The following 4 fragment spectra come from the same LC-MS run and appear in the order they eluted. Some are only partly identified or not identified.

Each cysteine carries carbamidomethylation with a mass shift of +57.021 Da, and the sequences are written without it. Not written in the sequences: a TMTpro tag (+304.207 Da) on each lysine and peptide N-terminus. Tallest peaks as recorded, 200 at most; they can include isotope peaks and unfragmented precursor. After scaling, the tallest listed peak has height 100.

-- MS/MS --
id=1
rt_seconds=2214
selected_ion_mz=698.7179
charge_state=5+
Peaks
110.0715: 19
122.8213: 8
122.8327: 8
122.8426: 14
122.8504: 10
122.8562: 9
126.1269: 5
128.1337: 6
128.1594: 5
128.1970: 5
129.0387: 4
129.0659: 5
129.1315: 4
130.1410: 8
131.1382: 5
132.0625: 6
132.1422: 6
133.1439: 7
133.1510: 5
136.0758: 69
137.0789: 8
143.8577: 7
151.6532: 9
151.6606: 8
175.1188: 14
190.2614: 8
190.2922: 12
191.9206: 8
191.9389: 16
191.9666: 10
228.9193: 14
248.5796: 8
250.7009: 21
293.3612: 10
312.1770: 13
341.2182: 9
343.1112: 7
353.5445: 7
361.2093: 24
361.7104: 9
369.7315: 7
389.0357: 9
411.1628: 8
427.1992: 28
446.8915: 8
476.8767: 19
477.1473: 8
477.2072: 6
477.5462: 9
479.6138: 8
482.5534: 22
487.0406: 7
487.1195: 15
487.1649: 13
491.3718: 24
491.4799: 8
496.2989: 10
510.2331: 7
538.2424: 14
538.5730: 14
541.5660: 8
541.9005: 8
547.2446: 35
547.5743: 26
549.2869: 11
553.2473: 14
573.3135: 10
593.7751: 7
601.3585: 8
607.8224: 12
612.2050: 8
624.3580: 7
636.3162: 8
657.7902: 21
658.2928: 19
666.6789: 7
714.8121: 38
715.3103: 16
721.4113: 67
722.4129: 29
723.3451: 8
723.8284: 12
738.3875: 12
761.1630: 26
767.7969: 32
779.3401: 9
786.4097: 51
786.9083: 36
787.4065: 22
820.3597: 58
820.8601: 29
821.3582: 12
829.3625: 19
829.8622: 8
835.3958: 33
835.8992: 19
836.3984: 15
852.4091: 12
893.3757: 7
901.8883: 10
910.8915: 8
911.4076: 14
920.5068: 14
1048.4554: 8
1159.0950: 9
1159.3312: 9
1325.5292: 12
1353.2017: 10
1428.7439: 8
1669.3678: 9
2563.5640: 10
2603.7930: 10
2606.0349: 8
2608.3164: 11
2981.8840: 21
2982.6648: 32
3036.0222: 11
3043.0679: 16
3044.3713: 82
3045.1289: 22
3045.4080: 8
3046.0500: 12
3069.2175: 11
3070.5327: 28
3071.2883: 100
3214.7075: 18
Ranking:
1. EDSSGMHHENQTYPPYS[+79.9663]PQAQPQAIHR: 95%
Calculated mass: 3488.5530 Da
Error: +0.0 ppm
Cleavages seen: 15 of 26
Fragment annotation:
m/z 110.07: imm(H)
m/z 126.13: tag reporter
m/z 128.13: tag reporter
m/z 129.13: tag reporter
m/z 130.14: tag reporter
m/z 131.14: tag reporter
m/z 132.14: tag reporter
m/z 133.14: tag reporter
m/z 133.15: tag reporter
m/z 136.08: imm(Y)
m/z 137.08: imm(Y) iso1
m/z 175.12: y1
m/z 312.18: y2
m/z 361.21: y6^2
m/z 361.71: y6^2 iso1
m/z 476.88: b10^3
m/z 477.21: b10^3 iso1
m/z 477.55: b10^3 iso2
m/z 496.30: y4
m/z 549.29: b2
m/z 553.25: b12^3
m/z 573.31: y10^2
m/z 607.82: y11-98^2
m/z 624.36: y5
m/z 636.32: b3
m/z 657.79: b9^2
m/z 658.29: b9^2 iso1
m/z 714.81: b10^2
m/z 715.31: b10^2 iso1
m/z 721.41: y6
m/z 722.41: y6 iso1
m/z 723.35: b4
m/z 786.41: y14-98^2
m/z 786.91: y14-98^2 iso1
m/z 787.41: y14-98^2 iso2
m/z 820.36: b12-18^2
m/z 820.86: b12-18^2 iso1
m/z 821.36: b12-18^2 iso2
m/z 829.36: b12^2
m/z 829.86: b12^2 iso1
m/z 835.40: y14^2
m/z 835.90: y14^2 iso1
m/z 836.40: y14^2 iso2
m/z 901.89: b13-18^2
m/z 910.89: b13^2
m/z 911.41: b6
m/z 920.51: y8

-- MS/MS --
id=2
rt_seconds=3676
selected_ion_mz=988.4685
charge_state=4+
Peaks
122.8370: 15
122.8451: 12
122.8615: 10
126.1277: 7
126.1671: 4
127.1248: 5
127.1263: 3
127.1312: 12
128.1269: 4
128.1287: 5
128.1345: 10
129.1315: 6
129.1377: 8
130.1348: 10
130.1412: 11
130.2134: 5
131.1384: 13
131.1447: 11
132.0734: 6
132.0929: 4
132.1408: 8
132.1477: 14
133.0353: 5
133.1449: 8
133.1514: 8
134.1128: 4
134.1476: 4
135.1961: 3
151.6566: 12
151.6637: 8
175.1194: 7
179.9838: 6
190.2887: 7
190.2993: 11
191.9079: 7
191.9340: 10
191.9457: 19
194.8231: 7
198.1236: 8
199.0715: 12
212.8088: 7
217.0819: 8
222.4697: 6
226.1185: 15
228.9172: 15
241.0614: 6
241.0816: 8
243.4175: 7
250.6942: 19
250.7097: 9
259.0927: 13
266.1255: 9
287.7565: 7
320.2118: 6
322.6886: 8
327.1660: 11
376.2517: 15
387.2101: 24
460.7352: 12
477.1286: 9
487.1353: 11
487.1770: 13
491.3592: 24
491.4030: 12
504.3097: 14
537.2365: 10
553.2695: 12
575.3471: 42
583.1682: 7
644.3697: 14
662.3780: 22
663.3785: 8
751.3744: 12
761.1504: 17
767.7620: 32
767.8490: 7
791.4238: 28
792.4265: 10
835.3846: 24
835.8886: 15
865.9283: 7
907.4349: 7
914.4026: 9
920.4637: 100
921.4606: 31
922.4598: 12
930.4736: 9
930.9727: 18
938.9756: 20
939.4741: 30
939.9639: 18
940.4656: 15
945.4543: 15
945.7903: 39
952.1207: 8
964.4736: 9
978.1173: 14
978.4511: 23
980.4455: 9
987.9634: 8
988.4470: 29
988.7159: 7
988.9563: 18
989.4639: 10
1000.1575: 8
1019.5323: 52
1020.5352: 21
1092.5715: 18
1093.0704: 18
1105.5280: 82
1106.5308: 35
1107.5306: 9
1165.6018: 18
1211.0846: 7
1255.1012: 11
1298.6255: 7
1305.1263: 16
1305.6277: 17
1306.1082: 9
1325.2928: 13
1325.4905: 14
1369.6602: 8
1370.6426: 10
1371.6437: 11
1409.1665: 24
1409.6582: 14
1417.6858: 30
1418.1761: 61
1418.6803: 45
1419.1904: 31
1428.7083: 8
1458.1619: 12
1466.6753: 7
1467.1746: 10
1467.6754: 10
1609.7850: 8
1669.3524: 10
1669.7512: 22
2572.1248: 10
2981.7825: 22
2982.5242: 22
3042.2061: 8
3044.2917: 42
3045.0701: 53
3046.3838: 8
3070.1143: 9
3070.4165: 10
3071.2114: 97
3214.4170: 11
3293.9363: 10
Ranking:
1. AGAASEEVPQTSLSSARPGT[+79.9663]PSDHQPQEATQFER: 45%
2. AGAASEEVPQTSLS[+79.9663]SARPGTPSDHQPQEATQFER: 20%
3. AGAASEEVPQTSLSS[+79.9663]ARPGTPSDHQPQEATQFER: 15%
4. AGAASEEVPQTS[+79.9663]LSSARPGTPSDHQPQEATQFER: 5%
The doubt is over which residue is modified.
Fragment annotation (first sequence):
m/z 126.13: tag reporter
m/z 127.12: tag reporter
m/z 127.13: tag reporter
m/z 127.13: tag reporter
m/z 128.13: tag reporter
m/z 128.13: tag reporter
m/z 128.13: tag reporter
m/z 129.13: tag reporter
m/z 129.14: tag reporter
m/z 130.13: tag reporter
m/z 130.14: tag reporter
m/z 131.14: tag reporter
m/z 131.14: tag reporter
m/z 132.14: tag reporter
m/z 132.15: tag reporter
m/z 133.14: tag reporter
m/z 133.15: tag reporter
m/z 134.15: tag reporter
m/z 175.12: y1
m/z 226.12: y3^2
m/z 327.17: int PQT
m/z 376.25: b1
m/z 504.31: b3
m/z 553.27: y9^2
m/z 575.35: b4
m/z 644.37: b5-18
m/z 662.38: b5
m/z 663.38: b5 iso1
m/z 751.37: y6
m/z 791.42: b6
m/z 792.43: b6 iso1
m/z 835.38: y14^2
m/z 835.89: y14^2 iso1
m/z 920.46: b7
m/z 921.46: b7 iso1
m/z 922.46: b7 iso2
m/z 978.12: y26^3
m/z 978.45: y26^3 iso1
m/z 1019.53: b8
m/z 1020.54: b8 iso1
m/z 1092.57: b20-98^2
m/z 1093.07: b20-98^2 iso1
m/z 1105.53: y9
m/z 1106.53: y9 iso1
m/z 1107.53: y9 iso2
m/z 1211.08: y22-98^2
m/z 1305.13: y24-98^2
m/z 1305.63: y24-98^2 iso1
m/z 1370.64: y11
m/z 1371.64: y11 iso1
m/z 1417.69: y26-98^2
m/z 1418.18: y26-98^2 iso1
m/z 1418.68: y26-98^2 iso2
m/z 1419.19: y26-98^2 iso3
m/z 1458.16: y26-17^2
m/z 1466.68: y26^2
m/z 1467.17: y26^2 iso1
m/z 1467.68: y26^2 iso2
m/z 1669.75: y14

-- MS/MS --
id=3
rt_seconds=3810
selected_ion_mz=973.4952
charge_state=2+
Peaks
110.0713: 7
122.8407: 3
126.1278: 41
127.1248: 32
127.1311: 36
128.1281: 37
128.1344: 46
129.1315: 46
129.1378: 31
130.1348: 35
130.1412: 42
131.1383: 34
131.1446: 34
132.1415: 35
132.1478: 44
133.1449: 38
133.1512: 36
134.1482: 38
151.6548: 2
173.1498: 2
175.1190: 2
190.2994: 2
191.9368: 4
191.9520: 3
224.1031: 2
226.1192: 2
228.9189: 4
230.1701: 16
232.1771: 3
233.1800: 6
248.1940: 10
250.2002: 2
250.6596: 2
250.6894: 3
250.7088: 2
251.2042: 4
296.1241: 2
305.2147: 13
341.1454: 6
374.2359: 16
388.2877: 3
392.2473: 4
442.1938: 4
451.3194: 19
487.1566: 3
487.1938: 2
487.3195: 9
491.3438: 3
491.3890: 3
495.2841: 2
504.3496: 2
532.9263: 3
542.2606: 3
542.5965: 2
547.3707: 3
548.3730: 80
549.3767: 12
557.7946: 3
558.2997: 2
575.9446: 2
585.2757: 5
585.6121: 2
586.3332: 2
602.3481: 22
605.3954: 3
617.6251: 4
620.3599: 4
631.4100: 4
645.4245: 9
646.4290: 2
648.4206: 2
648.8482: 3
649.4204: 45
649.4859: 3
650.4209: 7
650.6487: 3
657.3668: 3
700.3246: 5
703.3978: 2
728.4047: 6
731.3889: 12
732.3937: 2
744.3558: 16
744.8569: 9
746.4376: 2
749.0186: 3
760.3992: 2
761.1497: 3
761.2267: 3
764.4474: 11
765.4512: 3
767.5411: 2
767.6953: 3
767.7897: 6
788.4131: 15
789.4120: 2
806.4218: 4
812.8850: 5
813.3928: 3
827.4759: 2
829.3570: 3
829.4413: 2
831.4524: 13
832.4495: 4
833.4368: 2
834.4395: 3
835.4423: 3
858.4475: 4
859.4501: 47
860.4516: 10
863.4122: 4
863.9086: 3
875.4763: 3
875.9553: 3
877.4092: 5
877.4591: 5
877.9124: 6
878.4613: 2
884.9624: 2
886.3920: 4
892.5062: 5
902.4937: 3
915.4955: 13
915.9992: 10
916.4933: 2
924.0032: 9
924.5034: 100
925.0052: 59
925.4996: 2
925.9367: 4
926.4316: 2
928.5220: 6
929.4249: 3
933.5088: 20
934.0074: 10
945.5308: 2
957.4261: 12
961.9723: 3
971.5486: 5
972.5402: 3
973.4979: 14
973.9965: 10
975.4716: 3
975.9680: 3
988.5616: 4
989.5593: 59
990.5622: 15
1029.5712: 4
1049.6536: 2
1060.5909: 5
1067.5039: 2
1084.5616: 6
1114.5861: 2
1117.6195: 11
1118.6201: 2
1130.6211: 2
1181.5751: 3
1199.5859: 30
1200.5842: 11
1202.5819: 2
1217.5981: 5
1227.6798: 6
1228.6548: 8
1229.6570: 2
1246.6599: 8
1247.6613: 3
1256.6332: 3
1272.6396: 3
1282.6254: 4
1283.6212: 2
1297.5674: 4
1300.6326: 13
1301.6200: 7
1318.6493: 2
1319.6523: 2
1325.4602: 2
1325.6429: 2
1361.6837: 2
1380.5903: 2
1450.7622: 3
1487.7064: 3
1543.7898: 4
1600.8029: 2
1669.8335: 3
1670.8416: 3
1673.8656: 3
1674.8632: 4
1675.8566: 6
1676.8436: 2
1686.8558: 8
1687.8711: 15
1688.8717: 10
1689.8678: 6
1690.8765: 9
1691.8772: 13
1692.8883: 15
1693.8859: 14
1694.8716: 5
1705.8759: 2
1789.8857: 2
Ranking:
1. S[+79.9663]LDEGAPQDTPK: 99%
Calculated mass: 1944.9691 Da
Error: +3.5 ppm
Cleavages seen: 10 of 11
Fragment annotation:
m/z 126.13: tag reporter
m/z 127.12: tag reporter
m/z 127.13: tag reporter
m/z 128.13: tag reporter
m/z 128.13: tag reporter
m/z 129.13: tag reporter
m/z 129.14: tag reporter
m/z 130.13: tag reporter
m/z 130.14: tag reporter
m/z 131.14: tag reporter
m/z 131.14: tag reporter
m/z 132.14: tag reporter
m/z 132.15: tag reporter
m/z 133.14: tag reporter
m/z 133.15: tag reporter
m/z 134.15: tag reporter
m/z 226.12: int PQ
m/z 305.21: intact tag
m/z 341.15: int PQD
m/z 442.19: int PQDT
m/z 451.32: y1
m/z 487.32: b2-98
m/z 495.28: y6^2
m/z 548.37: y2
m/z 549.38: y2 iso1
m/z 602.35: b3-98
m/z 631.41: y3-18
m/z 649.42: y3
m/z 650.42: y3 iso1
m/z 700.32: b3
m/z 731.39: b4-98
m/z 732.39: b4-98 iso1
m/z 746.44: y4-18
m/z 764.45: y4
m/z 765.45: y4 iso1
m/z 788.41: b5-98
m/z 789.41: b5-98 iso1
m/z 859.45: b6-98
m/z 860.45: b6-98 iso1
m/z 875.48: y5-17
m/z 886.39: b5
m/z 892.51: y5
m/z 924.50: precursor-98^2
m/z 925.01: precursor-98^2 iso1
m/z 925.50: precursor-98^2 iso2
m/z 929.42: a6
m/z 957.43: b6
m/z 971.55: y6-18
m/z 973.50: precursor^2
m/z 974.00: precursor^2 iso1
m/z 989.56: y6
m/z 990.56: y6 iso1
m/z 1060.59: y7
m/z 1084.56: b8-98
m/z 1117.62: y8
m/z 1118.62: y8 iso1
m/z 1199.59: b9-98
m/z 1200.58: b9-98 iso1
m/z 1228.65: y9-18
m/z 1229.66: y9-18 iso1
m/z 1246.66: y9
m/z 1247.66: y9 iso1
m/z 1297.57: b9
m/z 1300.63: b10-98
m/z 1361.68: y10
m/z 1380.59: b10-18

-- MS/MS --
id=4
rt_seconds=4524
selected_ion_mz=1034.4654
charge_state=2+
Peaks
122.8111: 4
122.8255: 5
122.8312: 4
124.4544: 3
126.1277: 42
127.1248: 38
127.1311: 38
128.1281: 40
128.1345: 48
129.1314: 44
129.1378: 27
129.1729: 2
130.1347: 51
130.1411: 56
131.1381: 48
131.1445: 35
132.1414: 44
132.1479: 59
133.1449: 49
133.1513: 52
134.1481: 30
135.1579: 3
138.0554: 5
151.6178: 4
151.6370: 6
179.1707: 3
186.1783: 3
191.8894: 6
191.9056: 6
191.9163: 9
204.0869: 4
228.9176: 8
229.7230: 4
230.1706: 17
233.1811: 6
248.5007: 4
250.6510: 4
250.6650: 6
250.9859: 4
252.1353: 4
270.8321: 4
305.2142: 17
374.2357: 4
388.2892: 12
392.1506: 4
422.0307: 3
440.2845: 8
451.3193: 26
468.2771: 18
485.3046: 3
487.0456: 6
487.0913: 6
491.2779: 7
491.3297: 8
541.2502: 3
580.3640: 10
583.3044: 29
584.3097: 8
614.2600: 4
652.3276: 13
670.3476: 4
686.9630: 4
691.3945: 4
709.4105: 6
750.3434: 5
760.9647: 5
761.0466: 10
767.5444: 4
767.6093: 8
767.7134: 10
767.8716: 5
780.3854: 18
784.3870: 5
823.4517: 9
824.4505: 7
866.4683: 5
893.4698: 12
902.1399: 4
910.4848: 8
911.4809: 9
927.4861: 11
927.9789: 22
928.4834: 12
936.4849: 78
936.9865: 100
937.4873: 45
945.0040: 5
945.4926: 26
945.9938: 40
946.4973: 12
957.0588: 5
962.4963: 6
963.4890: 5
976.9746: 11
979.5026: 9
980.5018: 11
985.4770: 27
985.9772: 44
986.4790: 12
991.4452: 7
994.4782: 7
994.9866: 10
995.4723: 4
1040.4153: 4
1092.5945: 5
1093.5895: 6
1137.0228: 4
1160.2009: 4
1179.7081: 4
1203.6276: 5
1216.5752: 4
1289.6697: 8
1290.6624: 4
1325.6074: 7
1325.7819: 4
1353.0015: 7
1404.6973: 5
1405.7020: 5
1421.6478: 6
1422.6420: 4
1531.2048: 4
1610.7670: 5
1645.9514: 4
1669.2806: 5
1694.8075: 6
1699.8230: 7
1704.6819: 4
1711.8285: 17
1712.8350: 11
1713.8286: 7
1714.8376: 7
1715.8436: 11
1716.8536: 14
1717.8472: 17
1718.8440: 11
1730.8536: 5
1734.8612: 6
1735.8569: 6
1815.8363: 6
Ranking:
1. YDS[+79.9663]QLS[+79.9663]SNEEK: 60%
2. YDS[+79.9663]QLSS[+79.9663]NEEK: 40%
The doubt is over which residue is modified.
Fragment annotation (first sequence):
m/z 126.13: tag reporter
m/z 127.12: tag reporter
m/z 127.13: tag reporter
m/z 128.13: tag reporter
m/z 128.13: tag reporter
m/z 129.13: tag reporter
m/z 129.14: tag reporter
m/z 130.13: tag reporter
m/z 130.14: tag reporter
m/z 131.14: tag reporter
m/z 131.14: tag reporter
m/z 132.14: tag reporter
m/z 132.15: tag reporter
m/z 133.14: tag reporter
m/z 133.15: tag reporter
m/z 134.15: tag reporter
m/z 135.16: tag reporter
m/z 305.21: intact tag
m/z 440.28: a1
m/z 451.32: y1
m/z 468.28: b1
m/z 580.36: y2
m/z 583.30: b2
m/z 584.31: b2 iso1
m/z 652.33: b3-98
m/z 691.39: y3-18
m/z 709.41: y3
m/z 780.39: b4-98
m/z 823.45: y4
m/z 824.45: y4 iso1
m/z 893.47: b5-98
m/z 910.48: y5
m/z 911.48: y5 iso1
m/z 979.50: y6-98
m/z 980.50: y6-98 iso1
m/z 985.48: precursor-98^2
m/z 985.98: precursor-98^2 iso1
m/z 986.48: precursor-98^2 iso2
m/z 991.45: b5
m/z 1092.59: y7-98
m/z 1093.59: y7-98 iso1

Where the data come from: The sample is from Mus musculus. The sample: material: whole brain; time: postnatal day 21; extract: phosphopeptide immunoaffinity enrichment. Protease for the digest: trypsin. Peptides were fragmented with HCD and the spectra were recorded on Orbitrap Fusion.